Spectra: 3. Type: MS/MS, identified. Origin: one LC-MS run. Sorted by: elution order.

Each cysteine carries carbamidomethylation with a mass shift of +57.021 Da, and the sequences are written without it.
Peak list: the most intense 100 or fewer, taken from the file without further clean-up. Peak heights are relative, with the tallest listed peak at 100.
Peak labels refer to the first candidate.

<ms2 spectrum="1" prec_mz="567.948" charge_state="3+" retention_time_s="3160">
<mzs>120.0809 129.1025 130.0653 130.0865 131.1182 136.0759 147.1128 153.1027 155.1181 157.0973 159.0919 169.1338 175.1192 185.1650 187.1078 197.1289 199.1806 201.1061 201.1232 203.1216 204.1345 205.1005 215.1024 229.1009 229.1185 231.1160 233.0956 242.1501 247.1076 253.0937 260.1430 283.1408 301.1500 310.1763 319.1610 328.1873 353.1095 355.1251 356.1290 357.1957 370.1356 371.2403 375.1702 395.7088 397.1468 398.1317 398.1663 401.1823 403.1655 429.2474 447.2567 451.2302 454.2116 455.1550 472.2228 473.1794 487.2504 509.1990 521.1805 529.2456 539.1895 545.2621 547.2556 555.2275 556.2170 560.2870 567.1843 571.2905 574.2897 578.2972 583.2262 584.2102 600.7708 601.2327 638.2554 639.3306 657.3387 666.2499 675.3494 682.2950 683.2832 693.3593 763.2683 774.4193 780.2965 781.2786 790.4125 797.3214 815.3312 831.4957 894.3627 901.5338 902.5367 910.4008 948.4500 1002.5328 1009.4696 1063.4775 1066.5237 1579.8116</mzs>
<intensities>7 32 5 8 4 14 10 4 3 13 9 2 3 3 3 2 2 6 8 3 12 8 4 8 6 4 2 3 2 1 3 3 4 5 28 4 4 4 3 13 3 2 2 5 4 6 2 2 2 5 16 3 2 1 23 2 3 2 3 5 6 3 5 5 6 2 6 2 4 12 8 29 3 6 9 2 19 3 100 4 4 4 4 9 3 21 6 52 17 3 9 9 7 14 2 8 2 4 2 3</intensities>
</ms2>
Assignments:
ion	m/z
y1 +K	147.1128
y2 +G	204.1345
y3 +D	319.1610
y4 +K	447.2567
y5 +M	578.2972
y6 +P	675.3494
y7 +V	774.4193
y9 +DI	1002.5328
b5	601.2327
b7 +VD	815.3312
y1-H2O	129.1025
y1-NH3	130.0865
y2-NH3	187.1078
y3-H2O	301.1500
y4-H2O	429.2474
y5-H2O	560.2870
y6-H2O	657.3387
b4-H2O	397.1468
b4-NH3	398.1317
b5-H2O	583.2262
b5-NH3	584.2102
b6-H2O	682.2950
b6-NH3	683.2832
b7-H2O	797.3214
b8-H2O	910.4008
b9-H2O	1009.4696
internal VP-CO	169.1338
internal VP	197.1289
internal PM-CO	201.1061
internal DI-CO	201.1232
internal VD	215.1024
internal PM	229.1009
internal DI	229.1185
internal MK	260.1430
internal VDI	328.1873
internal PMK	357.1957
internal MKD	375.1702
internal WVD	401.1823
internal PMKD	472.2228
internal GDNW	473.1794
internal PMKDG	529.2456
immonium W	159.0919
Suggested sequence: QGDNWVDIVPMKDGK
Confidence: 0.99
Bonds covered: 10 of 14; Protein match: Flagellar filament outer layer protein FlaA (FUT82_03550, A0A0B7GV46); Neutral mass: 1700.822 Da

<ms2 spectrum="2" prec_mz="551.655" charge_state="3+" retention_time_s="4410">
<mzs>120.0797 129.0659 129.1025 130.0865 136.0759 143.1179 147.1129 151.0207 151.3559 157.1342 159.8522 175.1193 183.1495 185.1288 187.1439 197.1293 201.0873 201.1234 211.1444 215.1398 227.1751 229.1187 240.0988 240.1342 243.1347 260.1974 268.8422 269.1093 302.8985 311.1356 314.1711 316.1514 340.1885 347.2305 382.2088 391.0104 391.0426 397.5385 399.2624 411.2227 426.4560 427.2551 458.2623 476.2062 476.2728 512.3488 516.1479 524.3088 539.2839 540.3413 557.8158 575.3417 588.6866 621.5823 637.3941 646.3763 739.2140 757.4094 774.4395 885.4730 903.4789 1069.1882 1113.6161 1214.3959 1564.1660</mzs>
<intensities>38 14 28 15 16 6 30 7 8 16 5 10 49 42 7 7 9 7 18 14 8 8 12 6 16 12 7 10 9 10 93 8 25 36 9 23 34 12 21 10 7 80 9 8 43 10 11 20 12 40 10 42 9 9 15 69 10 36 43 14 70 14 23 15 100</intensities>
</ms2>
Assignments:
ion	m/z
y1 +K	147.1129
y2 +L	260.1974
y3 +S	347.2305
y4 +E	476.2728
y5 +V	575.3417
y6 +A	646.3763
y7 +Q	774.4395
y8 +E	903.4789
y10 +PI	1113.6161
b2 +LA	185.1288
b3 +E	314.1711
b4 +I	427.2551
b5 +I	540.3413
b6 +P	637.3941
y1-H2O	129.1025
y1-NH3	130.0865
y4-H2O	458.2623
y7-NH3	757.4094
y8-H2O	885.4730
a2	157.1342
a4	399.2624
a5	512.3488
internal IP-CO	183.1495
internal AE	201.0873
internal SL	201.1234
internal IP	211.1444
internal EI-CO	215.1398
internal II	227.1751
internal VE	229.1187
internal EI	243.1347
internal VES	316.1514
internal PIE	340.1885
internal PIEQA	539.2839
Suggested sequence: LAEIIPIEQAVESLK
Confidence: 0.99
Bonds covered: 13 of 14; Protein match: Pyruvate:ferredoxin (Flavodoxin) oxidoreductase (nifJ, A0AAE6IUL6); Neutral mass: 1651.943 Da

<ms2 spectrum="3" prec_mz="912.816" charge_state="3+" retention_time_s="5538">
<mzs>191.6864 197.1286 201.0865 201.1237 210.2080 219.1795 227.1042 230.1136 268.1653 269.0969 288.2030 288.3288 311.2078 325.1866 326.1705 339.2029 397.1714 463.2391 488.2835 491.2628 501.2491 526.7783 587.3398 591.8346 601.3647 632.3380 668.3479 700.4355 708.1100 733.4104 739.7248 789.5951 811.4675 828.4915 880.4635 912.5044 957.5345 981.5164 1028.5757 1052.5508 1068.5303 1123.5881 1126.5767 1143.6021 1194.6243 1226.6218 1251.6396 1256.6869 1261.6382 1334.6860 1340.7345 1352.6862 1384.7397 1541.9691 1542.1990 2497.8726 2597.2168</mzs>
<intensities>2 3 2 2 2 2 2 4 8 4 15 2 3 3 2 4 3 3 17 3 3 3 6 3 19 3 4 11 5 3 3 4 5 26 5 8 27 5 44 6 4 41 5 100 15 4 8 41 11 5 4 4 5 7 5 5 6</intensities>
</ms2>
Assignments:
ion	m/z
y2 +IR	288.2030
y4 +AE	488.2835
y5 +L	601.3647
y6 +V	700.4355
y7 +Q	828.4915
y8 +E	957.5345
y9 +A	1028.5757
y10 +D	1143.6021
y11 +I	1256.6869
y12 +Q	1384.7397
b3 +APV	268.1653
b4 +A	339.2029
b9	880.4635
b10 +T	981.5164
b10++	491.2628
b11 +A	1052.5508
b11++	526.7783
b12 +A	1123.5881
b13 +A	1194.6243
b14 +G	1251.6396
b15 +T	1352.6862
b22++	1068.5303
y7-NH3	811.4675
y10-NH3	1126.5767
y24-NH3++	1226.6218
b15-H2O	1334.6860
a4	311.2078
internal PV	197.1286
internal AE	201.0865
internal SI	201.1237
internal TQ	230.1136
internal PVAG	325.1866
Suggested sequence: APVAGSIHFTAAAGTQIDAEQVLAEIR
Confidence: 0.99
Bonds covered: 18 of 26; Protein match: Oxaloacetate decarboxylase alpha chain (oadA, A0A0B7GW12); Neutral mass: 2735.426 Da

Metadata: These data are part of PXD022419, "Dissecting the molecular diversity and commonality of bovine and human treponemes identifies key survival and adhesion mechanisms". Experimental condition: organism: Treponema phagedenis; material: cell pellet. Digestion enzyme: trypsin. Data acquired on Q Exactive.